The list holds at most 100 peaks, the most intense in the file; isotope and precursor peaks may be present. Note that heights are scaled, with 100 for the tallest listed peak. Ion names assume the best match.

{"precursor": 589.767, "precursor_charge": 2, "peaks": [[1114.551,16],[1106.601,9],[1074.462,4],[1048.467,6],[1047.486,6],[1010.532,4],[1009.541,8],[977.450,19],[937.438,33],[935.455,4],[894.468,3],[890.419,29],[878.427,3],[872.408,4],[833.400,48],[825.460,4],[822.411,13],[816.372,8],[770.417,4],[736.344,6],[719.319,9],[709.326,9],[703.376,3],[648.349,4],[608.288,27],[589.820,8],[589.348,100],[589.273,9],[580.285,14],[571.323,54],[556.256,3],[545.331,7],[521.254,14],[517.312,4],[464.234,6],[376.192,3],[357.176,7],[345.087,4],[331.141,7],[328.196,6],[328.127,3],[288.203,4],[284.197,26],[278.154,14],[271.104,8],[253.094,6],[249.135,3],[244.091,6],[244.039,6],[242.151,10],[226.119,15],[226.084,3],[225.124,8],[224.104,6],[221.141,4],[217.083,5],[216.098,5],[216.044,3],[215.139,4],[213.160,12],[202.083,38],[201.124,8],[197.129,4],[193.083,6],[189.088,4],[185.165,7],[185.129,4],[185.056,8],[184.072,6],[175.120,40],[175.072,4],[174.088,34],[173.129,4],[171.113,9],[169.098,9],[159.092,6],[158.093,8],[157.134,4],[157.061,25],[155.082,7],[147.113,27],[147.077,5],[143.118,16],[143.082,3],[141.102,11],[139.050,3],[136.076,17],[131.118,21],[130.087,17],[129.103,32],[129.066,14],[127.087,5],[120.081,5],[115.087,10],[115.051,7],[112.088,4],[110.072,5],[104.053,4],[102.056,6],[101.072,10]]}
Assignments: y1 +K (147.11); y2 +M (278.15); y3 +W (464.23); y4 +G (521.25); y5 +S (608.29); y6 +Q (736.34); y7 +P (833.40); y8 +G (890.42); y9 +S (977.45); b2 +NS (202.08); y1-18 (129.10); y1-17 (130.09); y6-17 (719.32); y7-17 (816.37); y8-18 (872.41); b2-18 (184.07); b2-17 (185.06); b3-18 (271.10); b4-18 (328.13); a2 (174.09); int. SGW (331.14); int. PQSGW (556.26); imm(Q) (101.07); imm(M) (104.05); imm(W) (159.09)
Best hit: NSSGPQSGWMK, 99%
Modified residues: none | Theoretical neutral mass: 1177.5186 Da | Share of listed intensity explained: 34% | Bond coverage: 9 of 10 | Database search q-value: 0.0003 | From protein: Protein SCAF11 (SCAF11, Q99590) | Location: 1168-1178 | Protein's organism: Homo sapiens | Residues the ladder does not order: N1-S2

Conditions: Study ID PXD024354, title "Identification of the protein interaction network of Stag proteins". Species of origin: Homo sapiens. Sample details: strain: HCT116 RAD21-mAID-mClover OsTIR1; material: chromatin-bound protein immunoprecipitate. Enzyme used for proteolysis: trypsin. Data were collected on Q Exactive. These are deconvoluted peaks, so an ion of higher charge, the precursor included, can appear at its 1+ m/z.